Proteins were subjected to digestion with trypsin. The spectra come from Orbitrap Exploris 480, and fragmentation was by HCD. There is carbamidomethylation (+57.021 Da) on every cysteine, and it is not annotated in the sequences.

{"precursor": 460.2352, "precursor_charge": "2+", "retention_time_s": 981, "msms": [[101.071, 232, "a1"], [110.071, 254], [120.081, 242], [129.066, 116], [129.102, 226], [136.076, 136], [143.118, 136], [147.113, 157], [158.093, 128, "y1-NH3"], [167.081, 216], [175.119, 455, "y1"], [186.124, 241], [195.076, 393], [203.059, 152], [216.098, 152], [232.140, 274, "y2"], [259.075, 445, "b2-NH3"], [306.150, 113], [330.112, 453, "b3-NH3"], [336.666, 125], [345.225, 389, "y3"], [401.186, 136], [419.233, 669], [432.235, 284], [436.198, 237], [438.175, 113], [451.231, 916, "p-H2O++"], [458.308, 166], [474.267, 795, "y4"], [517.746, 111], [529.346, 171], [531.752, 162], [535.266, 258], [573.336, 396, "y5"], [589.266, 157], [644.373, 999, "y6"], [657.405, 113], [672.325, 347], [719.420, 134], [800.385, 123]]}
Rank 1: QM[Oxidation]AVEIGR
Reliability: 99%
Other contenders: nothing close
Formula: C37H66N12O13S
Calculated mass: 918.4593 Da
Precursor mass error: -3.8 ppm
Matched intensity: 48%
Cleavages seen: 6 of 7
Order not fixed by the main ion series: Q1-M2
Likely also present: TNESFQHVTCR/3 at m/z 460.21, with b2 = 216.098, y3 = 436.198, y4 = 535.266, y5 = 672.325, y6 = 800.385